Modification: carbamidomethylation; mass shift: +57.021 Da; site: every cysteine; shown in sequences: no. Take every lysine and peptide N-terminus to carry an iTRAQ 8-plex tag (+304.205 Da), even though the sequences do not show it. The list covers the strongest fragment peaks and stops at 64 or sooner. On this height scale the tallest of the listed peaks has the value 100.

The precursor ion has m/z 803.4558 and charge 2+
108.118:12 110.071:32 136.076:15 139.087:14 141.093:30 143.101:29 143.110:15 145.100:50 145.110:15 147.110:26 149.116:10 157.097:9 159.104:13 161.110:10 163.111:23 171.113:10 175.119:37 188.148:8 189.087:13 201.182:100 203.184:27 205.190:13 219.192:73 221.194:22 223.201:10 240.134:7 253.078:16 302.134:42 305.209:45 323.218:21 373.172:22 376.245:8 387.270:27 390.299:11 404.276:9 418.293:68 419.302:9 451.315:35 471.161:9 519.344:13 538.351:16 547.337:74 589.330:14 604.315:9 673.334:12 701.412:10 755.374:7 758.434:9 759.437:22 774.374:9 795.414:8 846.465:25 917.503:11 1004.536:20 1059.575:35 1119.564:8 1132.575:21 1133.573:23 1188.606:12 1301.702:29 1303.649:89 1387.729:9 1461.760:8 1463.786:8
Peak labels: y1 +K at 451.315; y2 +S at 538.351; y3 +Y at 701.412; y6 +PNF at 1059.575; y7 +E at 1188.606; b1 +L at 418.293; b2 +E at 547.337; b4 +PN at 758.434; a1 at 390.299; a2 at 519.344; immonium Y at 136.076
Top candidate: LEPNFYSK (99%)
PTMs: only the fixed ones | Theoretical neutral mass: 1604.9024 Da | Bond coverage: 6 of 7 | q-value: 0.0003 | Species: Penaeus vannamei | Neutral mass: 1604.897 Da

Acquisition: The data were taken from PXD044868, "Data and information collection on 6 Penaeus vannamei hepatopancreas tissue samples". Species sampled: Penaeus vannamei. Conditions of this sample: material: hepatopancreas; treatment: white spot syndrome virus infection; time: 12 h post infection. The protease used was trypsin. The instrument in this experiment was Q Exactive HF.